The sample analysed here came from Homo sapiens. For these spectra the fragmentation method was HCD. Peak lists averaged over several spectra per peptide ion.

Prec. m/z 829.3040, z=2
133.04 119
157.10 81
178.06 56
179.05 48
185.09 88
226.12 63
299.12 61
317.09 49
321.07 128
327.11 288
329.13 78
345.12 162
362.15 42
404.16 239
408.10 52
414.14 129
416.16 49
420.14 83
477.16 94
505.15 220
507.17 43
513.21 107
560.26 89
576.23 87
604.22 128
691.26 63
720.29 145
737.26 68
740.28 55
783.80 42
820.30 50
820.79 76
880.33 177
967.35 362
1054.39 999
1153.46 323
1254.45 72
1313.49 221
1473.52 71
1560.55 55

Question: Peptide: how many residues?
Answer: Number of residues: 13.

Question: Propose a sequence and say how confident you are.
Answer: PSC[Carbamidomethyl]C[Carbamidomethyl]VSSC[Carbamidomethyl]C[Carbamidomethyl]RPQC[Carbamidomethyl] [very high]

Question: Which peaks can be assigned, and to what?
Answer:
ion	m/z
immonium C(cam)	133.04
a2	157.10
y1	179.05
b2	185.09
int(PQ)	226.12
int(C[Carbamidomethyl]C[Carbamidomethyl])	321.07
b3-H2O	327.11
b3	345.12
y3	404.16
int(SC[Carbamidomethyl]C[Carbamidomethyl])	408.10
int(C[Carbamidomethyl]C[Carbamidomethyl]V)	420.14
a4	477.16
b4	505.15
int(SC[Carbamidomethyl]C[Carbamidomethyl]V)	507.17
y4	560.26
a5	576.23
b5	604.22
b6	691.26
y5	720.29
y11^2	737.26
b12^2	740.28
prec-H2O^2	820.30
prec-NH3^2	820.79
y6	880.33
y7	967.35
y8	1054.39
y9	1153.46
b10	1254.45
y10	1313.49
y11	1473.52
y12	1560.55

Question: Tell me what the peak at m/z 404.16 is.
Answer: Assignment for m/z 404.16: y3, i.e. the last 3 residues (PQC), charge 1+.